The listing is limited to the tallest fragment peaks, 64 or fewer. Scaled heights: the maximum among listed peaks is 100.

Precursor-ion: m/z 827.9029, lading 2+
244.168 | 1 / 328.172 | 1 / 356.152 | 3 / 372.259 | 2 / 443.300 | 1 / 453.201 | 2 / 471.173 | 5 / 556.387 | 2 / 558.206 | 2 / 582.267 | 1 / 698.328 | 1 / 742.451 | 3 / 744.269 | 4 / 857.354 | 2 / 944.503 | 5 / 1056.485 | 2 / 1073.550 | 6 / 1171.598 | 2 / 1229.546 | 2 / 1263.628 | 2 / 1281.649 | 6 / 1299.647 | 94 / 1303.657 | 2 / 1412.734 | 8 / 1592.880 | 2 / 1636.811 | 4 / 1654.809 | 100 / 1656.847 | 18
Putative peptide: C[Pyro-carbamidomethyl]VLPEEDSGELAKPK
Probability correct: 75%
Precursor neutral mass: 1653.791 Da
Fragment annotation: 244.17: y2, 372.26: y3, 443.30: y4, 556.39: y5, 742.45: y7, 944.50: y9, 1073.55: y10, 1299.65: y12, 1412.73: y13, 582.27: b5, 1281.65: y12-H2O, 328.17: a3, 1654.81: parent, 471.17: int. PEED, 558.21: int. PEEDS

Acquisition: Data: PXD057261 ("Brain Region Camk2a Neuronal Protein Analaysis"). The specimen is from Mus musculus. Camk2a+ excitatory neurons in mice were labelled in vivo with a cell-type-specific BONCAT tool (mutant PheRS expressed under Camk2a-Cre), brain regions were dissected, and labelled nascent proteins were enriched and analysed by LC-MS. These runs compare cortex from a BONCAT transgenic mouse with a wild-type background control to identify labelled neuronal proteins. The sample: extract: BONCAT-labelled protein enrichment (DBCO beads). Peptides were generated by digestion with trypsin. The peptides were measured on timsTOF Pro.